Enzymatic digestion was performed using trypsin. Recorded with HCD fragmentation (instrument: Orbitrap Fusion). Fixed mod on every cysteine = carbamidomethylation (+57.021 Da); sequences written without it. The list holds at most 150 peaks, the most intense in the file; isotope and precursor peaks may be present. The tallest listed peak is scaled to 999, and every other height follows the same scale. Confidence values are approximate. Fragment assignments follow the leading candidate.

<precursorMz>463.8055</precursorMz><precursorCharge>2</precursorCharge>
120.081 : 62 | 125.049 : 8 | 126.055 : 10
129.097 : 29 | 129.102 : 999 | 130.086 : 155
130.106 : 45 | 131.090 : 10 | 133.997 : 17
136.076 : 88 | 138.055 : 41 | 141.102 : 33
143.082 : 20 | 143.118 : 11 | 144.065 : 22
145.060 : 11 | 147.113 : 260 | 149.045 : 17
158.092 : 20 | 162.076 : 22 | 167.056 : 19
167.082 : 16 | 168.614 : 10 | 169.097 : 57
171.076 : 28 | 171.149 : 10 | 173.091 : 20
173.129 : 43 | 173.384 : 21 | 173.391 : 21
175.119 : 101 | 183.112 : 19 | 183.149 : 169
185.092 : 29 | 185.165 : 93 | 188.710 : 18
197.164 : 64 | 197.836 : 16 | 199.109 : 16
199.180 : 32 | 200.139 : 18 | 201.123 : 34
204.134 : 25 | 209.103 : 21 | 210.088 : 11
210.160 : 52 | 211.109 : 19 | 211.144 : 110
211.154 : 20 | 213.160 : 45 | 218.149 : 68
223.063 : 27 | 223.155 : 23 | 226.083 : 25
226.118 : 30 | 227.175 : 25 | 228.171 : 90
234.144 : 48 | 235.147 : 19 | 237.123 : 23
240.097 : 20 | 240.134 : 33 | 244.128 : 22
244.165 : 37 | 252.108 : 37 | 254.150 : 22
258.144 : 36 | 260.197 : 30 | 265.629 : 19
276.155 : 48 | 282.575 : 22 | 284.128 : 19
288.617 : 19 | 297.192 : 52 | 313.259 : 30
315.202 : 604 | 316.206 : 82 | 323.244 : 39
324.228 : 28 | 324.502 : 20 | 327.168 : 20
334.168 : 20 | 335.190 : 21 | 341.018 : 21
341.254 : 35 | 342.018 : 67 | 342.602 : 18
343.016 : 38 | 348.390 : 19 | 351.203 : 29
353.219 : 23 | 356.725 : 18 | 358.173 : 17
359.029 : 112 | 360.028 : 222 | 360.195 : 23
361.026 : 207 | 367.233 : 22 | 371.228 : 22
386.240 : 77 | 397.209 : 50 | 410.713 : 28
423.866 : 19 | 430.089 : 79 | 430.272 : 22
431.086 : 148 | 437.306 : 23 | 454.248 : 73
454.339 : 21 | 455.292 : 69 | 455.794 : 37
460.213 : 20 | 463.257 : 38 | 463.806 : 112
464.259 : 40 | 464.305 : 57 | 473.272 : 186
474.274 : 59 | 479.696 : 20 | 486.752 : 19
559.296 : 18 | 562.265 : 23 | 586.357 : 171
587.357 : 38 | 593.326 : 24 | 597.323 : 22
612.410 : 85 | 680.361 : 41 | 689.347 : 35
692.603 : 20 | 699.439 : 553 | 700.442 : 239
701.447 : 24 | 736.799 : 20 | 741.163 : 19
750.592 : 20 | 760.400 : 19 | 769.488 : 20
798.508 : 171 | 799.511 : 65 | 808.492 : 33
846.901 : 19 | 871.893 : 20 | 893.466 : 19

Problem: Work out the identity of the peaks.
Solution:
ion	m/z
y1	147.113
y2	218.149
y3	315.202
y4	386.240
y5	473.272
y6	586.357
y7	699.439
y8	798.508
b2	228.171
b3	341.254
b4	454.339
b6	612.410
y1-H2O	129.102
y1-NH3	130.086
y2-H2O	200.139
y2-NH3	201.123
y3-H2O	297.192
b2-H2O	210.160
b2-NH3	211.144
b3-H2O	323.244
b3-NH3	324.228
a3	313.259
precursor-NH3 2+	455.292
precursor 2+	463.806
int AP-CO	141.102
int AP	169.097
int VL-CO	185.165
int LI-CO	199.180
int VL	213.160
int LI	227.175
int APA	240.134
int SAPA	327.168
y1-H2O isotope	130.106
y1-NH3 isotope	131.090
y3 isotope	316.206
precursor-NH3 2+ isotope	455.794
precursor 2+ isotope	464.305
y5 isotope	474.274
y6 isotope	587.357
y7 isotope	700.442
y7 2nd isotope	701.447
y8 isotope	799.511

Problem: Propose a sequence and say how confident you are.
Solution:
1) KVLISAPAK: 99%